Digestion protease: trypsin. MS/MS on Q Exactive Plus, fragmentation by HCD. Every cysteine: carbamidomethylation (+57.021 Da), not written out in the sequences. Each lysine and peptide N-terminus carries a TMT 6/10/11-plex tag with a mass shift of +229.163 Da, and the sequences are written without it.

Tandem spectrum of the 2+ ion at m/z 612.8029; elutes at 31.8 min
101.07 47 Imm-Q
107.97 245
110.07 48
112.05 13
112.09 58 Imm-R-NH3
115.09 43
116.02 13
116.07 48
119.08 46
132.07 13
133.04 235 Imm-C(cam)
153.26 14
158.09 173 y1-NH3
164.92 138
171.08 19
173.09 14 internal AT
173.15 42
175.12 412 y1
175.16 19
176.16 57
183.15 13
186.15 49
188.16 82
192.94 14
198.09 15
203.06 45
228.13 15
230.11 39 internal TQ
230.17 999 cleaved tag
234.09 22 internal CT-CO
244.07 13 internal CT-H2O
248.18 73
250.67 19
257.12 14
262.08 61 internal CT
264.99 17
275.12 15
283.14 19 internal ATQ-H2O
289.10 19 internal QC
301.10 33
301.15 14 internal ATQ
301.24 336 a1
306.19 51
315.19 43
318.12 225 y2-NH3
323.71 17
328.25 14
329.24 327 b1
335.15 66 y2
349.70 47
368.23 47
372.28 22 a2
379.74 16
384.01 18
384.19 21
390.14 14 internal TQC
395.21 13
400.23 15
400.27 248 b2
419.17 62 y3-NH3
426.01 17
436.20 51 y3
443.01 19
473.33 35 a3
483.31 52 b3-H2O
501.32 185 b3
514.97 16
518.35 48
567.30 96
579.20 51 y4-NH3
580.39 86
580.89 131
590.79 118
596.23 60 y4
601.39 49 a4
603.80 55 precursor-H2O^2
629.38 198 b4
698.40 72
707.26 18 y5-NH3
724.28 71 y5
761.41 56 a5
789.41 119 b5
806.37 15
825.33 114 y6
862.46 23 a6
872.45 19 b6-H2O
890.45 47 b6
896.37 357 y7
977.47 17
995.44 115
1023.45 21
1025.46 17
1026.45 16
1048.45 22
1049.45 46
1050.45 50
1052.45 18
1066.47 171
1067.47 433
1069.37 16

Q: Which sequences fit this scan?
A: VATQCTCR
Assignment confidence: very strong

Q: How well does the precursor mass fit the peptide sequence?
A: Error -3.4 ppm vs. calculated m/z 612.8050.

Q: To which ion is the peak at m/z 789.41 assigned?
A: The peak at m/z 789.41 is the ion b5, which here means the first 5 residues (VATQC), charge 1+.

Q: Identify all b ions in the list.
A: b1, b2, b3, b4, b5 and b6.

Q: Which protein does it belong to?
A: Lysine-specific demethylase 4B (Kdm4b, Q91VY5), residues 303 to 310.